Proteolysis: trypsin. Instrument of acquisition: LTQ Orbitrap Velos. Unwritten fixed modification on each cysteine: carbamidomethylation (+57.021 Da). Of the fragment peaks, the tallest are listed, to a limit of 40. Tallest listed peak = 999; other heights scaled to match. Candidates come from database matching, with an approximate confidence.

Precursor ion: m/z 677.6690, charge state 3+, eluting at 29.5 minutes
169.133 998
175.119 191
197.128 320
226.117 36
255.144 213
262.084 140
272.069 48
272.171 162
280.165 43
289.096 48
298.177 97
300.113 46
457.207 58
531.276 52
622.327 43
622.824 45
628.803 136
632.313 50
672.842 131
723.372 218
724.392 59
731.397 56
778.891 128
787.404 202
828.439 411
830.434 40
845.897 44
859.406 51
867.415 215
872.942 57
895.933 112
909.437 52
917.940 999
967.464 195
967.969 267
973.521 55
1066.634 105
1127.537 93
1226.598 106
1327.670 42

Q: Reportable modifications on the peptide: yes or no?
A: Nope.

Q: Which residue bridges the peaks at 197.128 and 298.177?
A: With a residue mass of 101.048, threonine (T) matches the gap of 101.049.

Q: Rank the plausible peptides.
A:
#1 PVTCQTTVCRPVTCVPR, 0.99

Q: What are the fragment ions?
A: {"175.119": "y1 +R", "272.171": "y2 +P", "531.276": "y4 +CV", "632.313": "y5 +T", "731.397": "y6 +V", "828.439": "y7 +P", "622.327": "y10²⁺ +VCR", "672.842": "y11²⁺ +T", "723.372": "y12²⁺ +T", "787.404": "y13²⁺ +Q", "867.415": "y14²⁺ +C", "917.940": "y15²⁺ +T", "967.464": "y16²⁺ +V", "197.128": "b2 +PV", "298.177": "b3 +T", "255.144": "y2-NH3", "1127.537": "y9-NH3", "1226.598": "y10-NH3", "1327.670": "y11-NH3", "778.891": "y13-NH3²⁺", "909.437": "y15-NH3²⁺", "280.165": "b3-H2O", "169.133": "a2", "262.084": "internal TC", "289.096": "internal CQ", "622.824": "y10²⁺ isotope", "967.969": "y16²⁺ isotope"}